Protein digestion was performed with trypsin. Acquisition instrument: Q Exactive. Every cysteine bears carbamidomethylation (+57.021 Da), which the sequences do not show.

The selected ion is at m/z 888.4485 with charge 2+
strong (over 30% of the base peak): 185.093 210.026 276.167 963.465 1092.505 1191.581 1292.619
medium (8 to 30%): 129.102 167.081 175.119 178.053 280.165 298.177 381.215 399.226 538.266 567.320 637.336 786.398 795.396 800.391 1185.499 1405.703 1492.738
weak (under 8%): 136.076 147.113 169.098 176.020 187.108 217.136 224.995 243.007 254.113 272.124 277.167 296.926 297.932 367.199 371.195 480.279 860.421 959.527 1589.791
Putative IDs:
- VSPSLTVEYYVFDTR | 99%
Mods: none
Formula: C82H122N18O26
Theoretical neutral mass: 1774.8778 Da
Matched intensity: 80%
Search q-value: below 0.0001
Explained peaks:
136.08,Imm-Y
167.08,internal SP-H2O
169.10,b2-H2O
175.12,y1
185.09,internal SP
187.11,b2
254.11,internal SPS-H2O
272.12,internal SPS
276.17,y2
280.17,internal PSL-H2O
298.18,internal PSL
371.20,b4
399.23,internal PSLT
538.27,y4
567.32,b6-H2O
637.34,y5
786.40,y13-H2O^2
795.40,y13^2
800.39,y6
963.47,y7
1092.51,y8
1191.58,y9
1292.62,y10
1405.70,y11
1492.74,y12
1589.79,y13